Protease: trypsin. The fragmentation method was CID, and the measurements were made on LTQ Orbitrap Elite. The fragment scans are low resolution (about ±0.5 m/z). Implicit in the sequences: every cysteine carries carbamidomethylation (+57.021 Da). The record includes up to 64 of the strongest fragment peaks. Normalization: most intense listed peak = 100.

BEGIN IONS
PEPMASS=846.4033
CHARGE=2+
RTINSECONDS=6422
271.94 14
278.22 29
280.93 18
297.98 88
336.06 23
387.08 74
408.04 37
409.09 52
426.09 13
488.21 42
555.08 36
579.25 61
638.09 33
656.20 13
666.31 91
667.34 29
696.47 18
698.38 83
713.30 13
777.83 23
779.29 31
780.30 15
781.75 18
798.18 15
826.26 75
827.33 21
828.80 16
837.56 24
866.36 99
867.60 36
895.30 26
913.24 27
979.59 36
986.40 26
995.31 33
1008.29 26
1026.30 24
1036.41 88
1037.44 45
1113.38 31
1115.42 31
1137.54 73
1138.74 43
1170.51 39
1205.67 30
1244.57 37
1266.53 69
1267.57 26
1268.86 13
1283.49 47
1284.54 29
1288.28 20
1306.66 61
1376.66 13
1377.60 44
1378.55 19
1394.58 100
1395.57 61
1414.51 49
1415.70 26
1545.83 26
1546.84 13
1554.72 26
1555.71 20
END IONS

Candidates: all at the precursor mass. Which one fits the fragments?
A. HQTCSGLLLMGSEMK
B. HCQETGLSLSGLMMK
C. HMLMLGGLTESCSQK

B. Matched b and y ions: 5 for A, 26 for B and 5 for C.

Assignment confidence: 99%
Peak annotations:
280.93	b2-NH3
297.98	b2
408.04	b3-H2O
409.09	y3
426.09	b3
555.08	b4
579.25	y5
638.09	b5-H2O
656.20	b5
666.31	y6
667.34	y6 isotope
713.30	b6
777.83	y14 2+
779.29	y7
780.30	y7 isotope
826.26	b7
827.33	b7 isotope
837.56	p-H2O 2+
866.36	y8
895.30	b8-H2O
913.24	b8
979.59	y9
1008.29	b9-H2O
1026.30	b9
1036.41	y10
1037.44	y10 isotope
1113.38	b10
1137.54	y11
1138.74	y11 isotope
1170.51	b11
1266.53	y12
1267.57	y12 isotope
1283.49	b12
1284.54	b12 isotope
1376.66	y13-H2O
1394.58	y13
1395.57	y13 isotope
1414.51	b13
1415.70	b13 isotope
1554.72	y14
1555.71	y14 isotope